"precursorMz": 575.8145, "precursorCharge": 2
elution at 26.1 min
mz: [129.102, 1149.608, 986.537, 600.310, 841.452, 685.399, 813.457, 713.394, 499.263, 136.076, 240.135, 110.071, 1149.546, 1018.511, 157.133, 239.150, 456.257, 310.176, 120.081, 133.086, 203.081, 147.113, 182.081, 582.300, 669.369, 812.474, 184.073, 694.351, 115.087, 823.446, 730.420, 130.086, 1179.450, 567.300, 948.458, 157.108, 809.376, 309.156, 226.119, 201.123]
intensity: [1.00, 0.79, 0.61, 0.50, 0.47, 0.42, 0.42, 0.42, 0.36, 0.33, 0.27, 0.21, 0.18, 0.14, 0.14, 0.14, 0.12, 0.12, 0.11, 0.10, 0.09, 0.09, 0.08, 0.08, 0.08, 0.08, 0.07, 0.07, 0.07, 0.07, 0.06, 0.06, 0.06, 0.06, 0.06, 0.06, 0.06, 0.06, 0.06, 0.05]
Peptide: RQVDTLQKY (secure)
Mods: none | Monoisotopic mass: 1149.6142 Da | Cleavages seen: 5 of 8 | Measured neutral mass: 1149.614 Da
Assigned peaks: 600.310 -> b5, 841.452 -> b7, 685.399 -> a6, 813.457 -> a7, 713.394 -> b6, 499.263 -> b4, 136.076 -> immonium Y, 310.176 -> y2, 182.081 -> y1, 582.300 -> b5-18, 823.446 -> b7-18, 567.300 -> prec-17^2+

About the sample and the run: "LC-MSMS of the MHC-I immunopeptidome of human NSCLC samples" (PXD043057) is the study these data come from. The sample was prepared from Homo sapiens. The peptides under study were measured in the absence of a protease digestion step. What were the spectra measured on? orbitrap.